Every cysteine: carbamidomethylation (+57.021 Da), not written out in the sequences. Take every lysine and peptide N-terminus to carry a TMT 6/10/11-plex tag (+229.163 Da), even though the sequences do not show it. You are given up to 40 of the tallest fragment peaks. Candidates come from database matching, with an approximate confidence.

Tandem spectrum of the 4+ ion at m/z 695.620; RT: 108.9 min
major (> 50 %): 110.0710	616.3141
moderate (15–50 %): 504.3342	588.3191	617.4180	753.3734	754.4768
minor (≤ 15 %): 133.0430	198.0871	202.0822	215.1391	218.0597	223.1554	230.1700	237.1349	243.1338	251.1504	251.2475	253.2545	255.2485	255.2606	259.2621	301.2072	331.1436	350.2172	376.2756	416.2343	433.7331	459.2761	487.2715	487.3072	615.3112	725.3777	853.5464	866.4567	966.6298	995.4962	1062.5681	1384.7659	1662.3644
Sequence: ADAEHLELGCASNSEIVHLQK
Match confidence: secure
Modifications: only the fixed ones
Share of listed intensity explained: 89%
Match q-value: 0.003
Residues the ladder does not order: L8-E15
Fragment ions:
y1 +K: 376.2756
y2 +Q: 504.3342
y3 +L: 617.4180
y4 +H: 754.4768
y5 +V: 853.5464
y6 +I: 966.6298
b1 +A: 301.2072
b2 +D: 416.2343
b3 +A: 487.2715
b4 +E: 616.3141
b5 +H: 753.3734
b6 +L: 866.4567
b6(2+): 433.7331
b7 +E: 995.4962
y2-NH3: 487.3072
a3: 459.2761
a4: 588.3191
a5: 725.3777
int. SN: 202.0822
int. LE-CO: 215.1391
int. GC: 218.0597
int. HL-CO: 223.1554
int. VH: 237.1349
int. LE: 243.1338
int. HL: 251.1504
int. LGC: 331.1436
int. IVH: 350.2172
imm. H: 110.0710
imm. C(cam): 133.0430
intact tag: 230.1700

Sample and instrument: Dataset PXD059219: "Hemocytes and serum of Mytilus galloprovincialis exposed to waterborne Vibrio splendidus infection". The origin of the sample is Mytilus galloprovincialis. Digest: trypsin. Measurements were performed with LTQ Orbitrap Elite as the instrument.